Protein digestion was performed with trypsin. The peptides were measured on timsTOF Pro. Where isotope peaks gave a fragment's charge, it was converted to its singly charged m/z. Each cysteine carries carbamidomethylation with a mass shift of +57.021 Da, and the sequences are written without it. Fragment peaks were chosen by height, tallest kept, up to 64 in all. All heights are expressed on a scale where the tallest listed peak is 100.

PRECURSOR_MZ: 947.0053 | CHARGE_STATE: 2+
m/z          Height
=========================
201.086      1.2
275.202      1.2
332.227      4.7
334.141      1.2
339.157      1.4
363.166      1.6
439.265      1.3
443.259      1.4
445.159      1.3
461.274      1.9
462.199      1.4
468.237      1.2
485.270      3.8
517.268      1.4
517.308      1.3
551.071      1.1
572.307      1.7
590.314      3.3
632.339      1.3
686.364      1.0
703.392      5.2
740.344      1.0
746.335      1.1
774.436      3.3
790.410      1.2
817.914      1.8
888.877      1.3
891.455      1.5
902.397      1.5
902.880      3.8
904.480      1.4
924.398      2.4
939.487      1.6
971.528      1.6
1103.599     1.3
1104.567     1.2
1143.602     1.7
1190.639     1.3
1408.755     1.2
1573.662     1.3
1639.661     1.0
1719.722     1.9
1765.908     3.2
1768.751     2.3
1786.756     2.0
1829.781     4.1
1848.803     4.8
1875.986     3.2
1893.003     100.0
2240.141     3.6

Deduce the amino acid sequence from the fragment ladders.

A neutral mass of 1891.996 Da follows from the precursor at m/z 947.0053 with charge 2+.

y ions read from the C-terminal end; the starting point is water plus a proton (19.018):
y2 275.202: +256.184 = possibly K + K
y3 332.227: +57.025 = G
y4 461.274: +129.047 = E
y5 590.314: +129.040 = E
y6 703.392: +113.078 = L/I
y7 774.436: +71.044 = A
y(n) 1103.599: +329.163 = residues not identified by this step
y(n) 1190.639: +87.040 = S
y(n) 1408.755: +218.116 = possibly A + F (order not shown)
What remains between the final y ion and the whole peptide (MH+)? 484.25 = residues not identified by this step

b fragments, read from the N-terminus, starting with one proton (1.007):
b(n) 485.270: +484.263 = residues not identified by this step
b(n) 632.339: +147.069 = F
b(n) 790.410: +158.071 = possibly A + S, or G + T (order not shown)
b(n) 891.455: +101.045 = T

Across the two ladders, b 632.339 to the complement of y 1190.639: 71.03 = A
Across the two ladders, b 891.455 to the complement of y 774.436: 228.12 = possibly D + L/I, or E + V (order not shown)

Partial sequence: (484.263 Da)FAST(228.12 Da)ALEEG(256.184 Da). I and L are not distinguished.

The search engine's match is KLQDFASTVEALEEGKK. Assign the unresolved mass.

KLQD accounts for the 484.263 gap (calc. 484.265).
VE accounts for the 228.12 gap (calc. 228.111).
KK accounts for the 256.184 gap (calc. 256.190).
The whole peptide comes to 1891.989 Da, against 1891.996 measured.

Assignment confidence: almost certain
Peak annotations: p 1893.003, y6 703.392, y3 332.227, b4 485.270, y5 590.314, y7 774.436, y4 461.274, y15-NH3²⁺ 817.914, y5-H2O 572.307, b8 891.455, y4-H2O 443.259, y11 1190.639, b5 632.339, y10 1103.599, b7 790.410, y13 1408.755, y2 275.202, b4-NH3 468.237, b6-NH3 686.364